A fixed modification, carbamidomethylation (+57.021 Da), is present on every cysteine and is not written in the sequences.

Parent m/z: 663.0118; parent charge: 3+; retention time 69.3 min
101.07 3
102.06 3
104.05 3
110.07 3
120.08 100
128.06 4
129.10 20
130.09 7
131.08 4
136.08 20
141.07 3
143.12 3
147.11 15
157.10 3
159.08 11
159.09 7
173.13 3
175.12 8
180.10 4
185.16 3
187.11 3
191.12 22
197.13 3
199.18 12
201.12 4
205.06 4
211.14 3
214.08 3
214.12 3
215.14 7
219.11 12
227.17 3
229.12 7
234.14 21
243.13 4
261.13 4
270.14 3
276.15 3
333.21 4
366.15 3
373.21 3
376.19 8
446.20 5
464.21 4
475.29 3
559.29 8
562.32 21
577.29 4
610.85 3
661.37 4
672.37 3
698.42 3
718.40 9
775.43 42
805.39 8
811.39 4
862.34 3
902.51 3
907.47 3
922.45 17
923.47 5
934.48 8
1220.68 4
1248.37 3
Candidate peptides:
* TGTGFLIDFLM[Oxidation]GGVSAAVSK, probability 0.99
Mods: oxidation on M11
Molecular formula: C89H143N21O28S
Calculated monoisotopic mass: 1986.0132 Da
Backbone bonds with an ion: 13 of 19
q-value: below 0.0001
Protein: ADP,ATP carrier protein 3, mitochondrial (AAC3, O49447)
Taxon: Arabidopsis thaliana
Measured neutral mass: 1986.014 Da
Order not shown by the fragments: T1-G2, T3-F5, I7-D8, F9-L10
Assigned peaks:
104.05	imm M
120.08	imm F
129.10	y(1)-H2O
130.09	y(1)-NH3
131.08	a(2)
141.07	b(2)-H2O
147.11	y(1)
157.10	internal-GV
159.08	b(2)
187.11	internal-VS
199.18	internal-LI-CO
201.12	internal-ID-CO
205.06	internal-M[Oxidation]G
214.12	internal-GGV
227.17	internal-LI
229.12	internal-ID
234.14	y(2)
261.13	internal-LM[Oxidation]
333.21	y(3)
376.19	internal-IDF
446.20	b(5)-H2O
464.21	b(5)
475.29	y(5)
559.29	b(6)-H2O
562.32	y(6)
577.29	b(6)
661.37	y(7)
672.37	b(7)-H2O
718.40	y(8)
775.43	y(9)
805.39	b(8)
922.45	y(10)
934.48	b(9)-H2O

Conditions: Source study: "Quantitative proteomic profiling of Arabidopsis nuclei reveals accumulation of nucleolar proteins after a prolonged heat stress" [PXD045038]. This sample is of Arabidopsis thaliana origin. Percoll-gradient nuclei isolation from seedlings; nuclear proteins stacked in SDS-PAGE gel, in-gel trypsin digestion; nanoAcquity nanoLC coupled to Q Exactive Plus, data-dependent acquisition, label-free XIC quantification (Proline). The sample: strain: Col-0; material: seedling nuclei; time: 15-day-old seedlings; medium: MS medium with 1% sucrose; extract: nuclear protein extract. The proteins had been digested by trypsin. The instrument used was Q Exactive Plus.